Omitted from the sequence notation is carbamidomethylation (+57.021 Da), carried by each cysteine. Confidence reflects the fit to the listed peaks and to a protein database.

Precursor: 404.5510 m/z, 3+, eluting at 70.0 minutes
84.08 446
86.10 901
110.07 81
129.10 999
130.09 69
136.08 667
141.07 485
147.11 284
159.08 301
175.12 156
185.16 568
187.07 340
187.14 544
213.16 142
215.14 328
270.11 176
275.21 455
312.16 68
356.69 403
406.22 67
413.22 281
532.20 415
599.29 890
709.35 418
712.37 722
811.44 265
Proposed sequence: ADTLVIADHTR
Chance of being right: 99%
Alternatives: nothing close
Molecular formula: C51H86N16O18
Calculated monoisotopic mass: 1210.6306 Da
Error: +0.5 ppm
Intensity explained: 59%
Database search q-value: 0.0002
Taxon: Pseudomonas putida
What each peak is: imm(L/I) 86.10 | imm(H) 110.07 | a2 159.08 | y1 175.12 | int. LV-CO 185.16 | b2 187.07 | int. TL-CO 187.14 | int. LV 213.16 | int. TL 215.14 | b3-H2O 270.11 | y6²⁺ 356.69 | y7²⁺ 406.22 | y3 413.22 | y5 599.29 | y6 712.37 | y7 811.44

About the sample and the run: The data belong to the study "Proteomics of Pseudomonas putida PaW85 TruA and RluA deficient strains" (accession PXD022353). Species: Pseudomonas putida KT2440. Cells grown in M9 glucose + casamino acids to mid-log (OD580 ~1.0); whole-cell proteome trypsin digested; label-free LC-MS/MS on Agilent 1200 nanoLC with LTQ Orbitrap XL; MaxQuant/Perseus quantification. Sample conditions: strain: PaW85 (KT2440 isogenic); material: whole cells; genotype: wild type; medium: M9 glucose + casamino acids; time: mid-log phase. Enzyme used for proteolysis: trypsin. MS/MS acquired on LTQ Orbitrap XL.